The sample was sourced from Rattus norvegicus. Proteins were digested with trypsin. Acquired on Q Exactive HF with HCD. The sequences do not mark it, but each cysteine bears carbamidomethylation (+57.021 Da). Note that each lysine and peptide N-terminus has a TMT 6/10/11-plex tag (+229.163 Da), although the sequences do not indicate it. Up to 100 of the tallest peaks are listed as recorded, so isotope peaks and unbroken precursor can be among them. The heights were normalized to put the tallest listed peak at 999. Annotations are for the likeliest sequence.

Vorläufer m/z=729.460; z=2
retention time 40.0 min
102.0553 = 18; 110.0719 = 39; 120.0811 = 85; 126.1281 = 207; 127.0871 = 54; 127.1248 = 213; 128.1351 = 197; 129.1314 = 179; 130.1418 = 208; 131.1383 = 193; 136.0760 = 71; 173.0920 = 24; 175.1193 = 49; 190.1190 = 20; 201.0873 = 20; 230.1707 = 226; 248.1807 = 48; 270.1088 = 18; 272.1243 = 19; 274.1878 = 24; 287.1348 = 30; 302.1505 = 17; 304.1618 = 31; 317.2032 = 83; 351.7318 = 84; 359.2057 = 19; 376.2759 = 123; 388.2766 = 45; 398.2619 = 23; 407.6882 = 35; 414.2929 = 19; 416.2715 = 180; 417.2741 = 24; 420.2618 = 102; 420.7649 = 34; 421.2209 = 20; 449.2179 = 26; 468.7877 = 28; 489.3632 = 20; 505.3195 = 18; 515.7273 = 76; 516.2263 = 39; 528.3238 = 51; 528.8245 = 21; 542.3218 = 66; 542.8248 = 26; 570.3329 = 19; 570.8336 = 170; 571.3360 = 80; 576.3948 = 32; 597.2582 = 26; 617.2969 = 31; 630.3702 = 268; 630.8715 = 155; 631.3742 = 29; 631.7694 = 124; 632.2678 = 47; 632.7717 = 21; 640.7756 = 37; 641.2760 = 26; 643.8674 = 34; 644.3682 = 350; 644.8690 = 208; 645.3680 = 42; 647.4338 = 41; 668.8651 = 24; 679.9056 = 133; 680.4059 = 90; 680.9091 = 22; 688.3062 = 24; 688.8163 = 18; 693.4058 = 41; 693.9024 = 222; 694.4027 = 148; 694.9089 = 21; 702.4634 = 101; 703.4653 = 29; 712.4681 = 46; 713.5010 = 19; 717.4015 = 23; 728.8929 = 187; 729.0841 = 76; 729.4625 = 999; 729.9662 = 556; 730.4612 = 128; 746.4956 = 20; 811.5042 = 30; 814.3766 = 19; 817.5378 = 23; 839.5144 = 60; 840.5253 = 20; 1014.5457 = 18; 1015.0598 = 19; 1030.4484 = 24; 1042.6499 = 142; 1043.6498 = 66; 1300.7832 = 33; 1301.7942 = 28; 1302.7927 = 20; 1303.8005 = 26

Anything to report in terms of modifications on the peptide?
Nope.

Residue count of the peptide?
It has 10 residues.

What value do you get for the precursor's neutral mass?
A neutral mass of 1456.905 Da follows from (m/z − 1.00728) × 2.

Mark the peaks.
y1 +K at 376.2759, y2 +L at 489.3632, y3 +S at 576.3948, y4 +A at 647.4338, y5 +V at 746.4956, y6 +A at 817.5378, y8 +PQ at 1042.6499, b1 +S at 317.2032, b2 +V at 416.2715, b2-H2O at 398.2619, a2 at 388.2766, parent²⁺ at 729.4625, cleaved tag at 230.1707, reporter ion at 126.1281, reporter ion at 127.1248, reporter ion at 128.1351, reporter ion at 129.1314, reporter ion at 130.1418, reporter ion at 131.1383, b2 isotope at 417.2741, parent²⁺ isotope at 729.9662, parent²⁺ 2nd isotope at 730.4612, y8 isotope at 1043.6498

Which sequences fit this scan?
SVPQAVASLK (99%)

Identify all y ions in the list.
y1, y2, y3, y4, y5, y6 and y8.

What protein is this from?
1-phosphatidylinositol 3-phosphate 5-kinase (Pikfyve, A0A8I5YBG1), residues 977 to 986.

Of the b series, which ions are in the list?
b1 and b2.

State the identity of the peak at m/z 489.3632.
m/z 489.3632 is y2: the last 2 residues (LK), charge 1+.